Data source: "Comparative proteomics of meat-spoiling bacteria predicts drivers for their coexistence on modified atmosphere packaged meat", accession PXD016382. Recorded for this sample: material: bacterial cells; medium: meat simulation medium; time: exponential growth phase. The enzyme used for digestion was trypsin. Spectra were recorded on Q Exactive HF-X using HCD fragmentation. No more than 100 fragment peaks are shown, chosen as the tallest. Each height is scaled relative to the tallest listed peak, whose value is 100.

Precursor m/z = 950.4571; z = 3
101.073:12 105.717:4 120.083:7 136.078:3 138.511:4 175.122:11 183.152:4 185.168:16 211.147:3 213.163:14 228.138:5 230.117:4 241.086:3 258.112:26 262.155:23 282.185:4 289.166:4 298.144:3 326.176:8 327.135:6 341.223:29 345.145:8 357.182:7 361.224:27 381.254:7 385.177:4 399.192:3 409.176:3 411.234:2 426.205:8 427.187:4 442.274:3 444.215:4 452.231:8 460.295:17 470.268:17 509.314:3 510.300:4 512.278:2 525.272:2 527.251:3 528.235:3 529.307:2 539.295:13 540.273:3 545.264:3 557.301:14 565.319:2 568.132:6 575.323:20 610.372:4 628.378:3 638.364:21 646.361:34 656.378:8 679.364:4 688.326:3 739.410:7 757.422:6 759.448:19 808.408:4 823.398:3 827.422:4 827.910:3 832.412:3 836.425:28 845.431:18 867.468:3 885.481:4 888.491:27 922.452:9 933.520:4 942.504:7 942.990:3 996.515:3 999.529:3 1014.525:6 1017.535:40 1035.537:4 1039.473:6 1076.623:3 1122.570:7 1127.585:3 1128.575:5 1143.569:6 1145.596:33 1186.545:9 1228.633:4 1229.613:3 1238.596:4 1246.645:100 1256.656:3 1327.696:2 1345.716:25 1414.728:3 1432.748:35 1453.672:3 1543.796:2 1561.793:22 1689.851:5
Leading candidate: SWHQVNATDFPIDSESLNENIYNR [90%]
Modified residues: none; Theoretical neutral mass: 2848.3052 Da; Error: +15.5 ppm; Backbone bonds with an ion: 13 of 23; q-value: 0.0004; Protein: Signal transduction histidine-protein kinase ArlS (BTBSAS_20221, A0A1D2KQU3); Residues: 68-91; Protein's organism: Brochothrix thermosphacta; Observed mass: 2848.349 Da; Order not shown by the fragments: S1-A7, T8-D9, P11-I12, D13-E15
Fragment annotation:
Imm-Q 101.073
Imm-F 120.083
Imm-Y 136.078
y1 175.122
y2 289.166
y3 452.231
y4 565.319
y5 679.364
y6 808.408
b7 823.398
y14++ 832.412
y7 922.452
y8-H2O 1017.535
y8 1035.537
b9 1039.473
y9 1122.570
b10 1186.545
y12 1453.672